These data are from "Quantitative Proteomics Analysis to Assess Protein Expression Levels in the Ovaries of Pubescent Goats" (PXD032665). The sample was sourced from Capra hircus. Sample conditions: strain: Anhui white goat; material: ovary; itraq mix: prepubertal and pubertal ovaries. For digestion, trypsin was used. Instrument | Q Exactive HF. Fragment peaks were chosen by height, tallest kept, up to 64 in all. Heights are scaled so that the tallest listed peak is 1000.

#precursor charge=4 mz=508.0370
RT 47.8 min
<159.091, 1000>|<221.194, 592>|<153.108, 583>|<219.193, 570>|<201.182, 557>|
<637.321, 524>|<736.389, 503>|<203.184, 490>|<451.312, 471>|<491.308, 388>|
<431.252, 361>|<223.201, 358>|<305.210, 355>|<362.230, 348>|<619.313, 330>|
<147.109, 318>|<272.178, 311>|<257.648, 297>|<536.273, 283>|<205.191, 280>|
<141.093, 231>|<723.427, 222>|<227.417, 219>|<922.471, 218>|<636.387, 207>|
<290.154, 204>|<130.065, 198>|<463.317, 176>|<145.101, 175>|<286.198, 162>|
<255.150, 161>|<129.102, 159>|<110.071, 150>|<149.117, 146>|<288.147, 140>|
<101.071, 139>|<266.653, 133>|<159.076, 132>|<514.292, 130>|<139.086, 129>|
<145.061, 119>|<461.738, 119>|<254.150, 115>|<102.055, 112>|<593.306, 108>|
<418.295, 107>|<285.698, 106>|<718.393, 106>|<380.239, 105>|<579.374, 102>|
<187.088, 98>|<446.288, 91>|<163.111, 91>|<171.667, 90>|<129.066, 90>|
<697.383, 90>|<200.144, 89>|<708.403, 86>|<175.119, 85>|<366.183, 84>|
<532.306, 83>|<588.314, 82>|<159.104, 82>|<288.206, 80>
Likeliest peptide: (+304.21)-GC(+71.04)TVWLTGLSGAGK(+304.21), 90%
Modifications: an iTRAQ 8-plex tag on the N-terminus, propionamide on C2 and an iTRAQ 8-plex tag on K14 | Theoretical neutral mass: 2028.1288 Da | Intensity explained: 34% | Cleavages seen: 9 of 13 | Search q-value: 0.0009 | Precursor neutral mass: 2028.119 Da
Marked peaks:
<159.091, 1000> = Imm-W|<221.194, 592> = unassigned|<153.108, 583> = unassigned|<219.193, 570> = unassigned|<201.182, 557> = unassigned|
<637.321, 524> = b3|<736.389, 503> = b4|<203.184, 490> = unassigned|<451.312, 471> = y1|<491.308, 388> = y2-17|
<431.252, 361> = unassigned|<223.201, 358> = unassigned|<305.210, 355> = intact tag|<362.230, 348> = b1|<619.313, 330> = b3-18|
<147.109, 318> = unassigned|<272.178, 311> = unassigned|<257.648, 297> = unassigned|<536.273, 283> = b2|<205.191, 280> = unassigned|
<141.093, 231> = unassigned|<723.427, 222> = y5|<227.417, 219> = unassigned|<922.471, 218> = b5|<636.387, 207> = y4|
<290.154, 204> = unassigned|<130.065, 198> = unassigned|<463.317, 176> = unassigned|<145.101, 175> = unassigned|<286.198, 162> = unassigned|
<255.150, 161> = unassigned|<129.102, 159> = unassigned|<110.071, 150> = unassigned|<149.117, 146> = unassigned|<288.147, 140> = unassigned|
<101.071, 139> = unassigned|<266.653, 133> = unassigned|<159.076, 132> = unassigned|<514.292, 130> = unassigned|<139.086, 129> = unassigned|
<145.061, 119> = unassigned|<461.738, 119> = unassigned|<254.150, 115> = unassigned|<102.055, 112> = unassigned|<593.306, 108> = unassigned|
<418.295, 107> = unassigned|<285.698, 106> = unassigned|<718.393, 106> = b4-18|<380.239, 105> = unassigned|<579.374, 102> = y3|
<187.088, 98> = unassigned|<446.288, 91> = unassigned|<163.111, 91> = unassigned|<171.667, 90> = unassigned|<129.066, 90> = unassigned|
<697.383, 90> = unassigned|<200.144, 89> = unassigned|<708.403, 86> = unassigned|<175.119, 85> = unassigned|<366.183, 84> = unassigned|
<532.306, 83> = unassigned|<588.314, 82> = unassigned|<159.104, 82> = unassigned|<288.206, 80> = unassigned